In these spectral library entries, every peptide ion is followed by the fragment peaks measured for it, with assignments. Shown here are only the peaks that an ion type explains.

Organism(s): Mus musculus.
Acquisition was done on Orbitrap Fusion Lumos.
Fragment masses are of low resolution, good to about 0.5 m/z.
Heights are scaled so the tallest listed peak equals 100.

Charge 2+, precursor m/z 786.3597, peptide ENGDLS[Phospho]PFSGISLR
175.14: 52 "y1"
226.13: 42 "b2-H2O"
227.05: 43 "b2-NH3"
283.07: 28 "b3-H2O"
375.16: 43 "y3"
545.36: 36 "y5"
632.37: 79 "y6"
779.48: 42 "y7"
876.51: 100 "y8"
877.70: 34 "y8 isotope"
945.50: 35 "y9-H3PO4"
1058.56: 47 "y10-H3PO4"
Confidence: 99%

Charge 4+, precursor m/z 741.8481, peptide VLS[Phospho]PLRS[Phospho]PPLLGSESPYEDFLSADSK
136.08: 100 "immonium Y"
185.16: 24 "a2"
234.16: 58 "y2"
349.15: 25 "y3"
420.29: 22 "y4"
505.32: 55 "b9-H3PO4 2+"
507.30: 78 "y5"
508.19: 26 "y5 isotope"
561.73: 22 "b10-H3PO4 2+"
611.06: 21 "b10 2+"
618.61: 29 "b11-H3PO4 2+"
620.36: 49 "y6"
636.49: 30 "y11 2+"
717.49: 28 "p-H3PO4 4+"
767.49: 33 "y7"
815.51: 21 "b7-H3PO4"
882.50: 46 "y8"
883.51: 26 "y8 isotope"
1011.54: 34 "y9"
1012.52: 25 "y9 isotope"
1122.69: 20 "b10-H3PO4"
1174.63: 18 "y10"
Confidence: 98%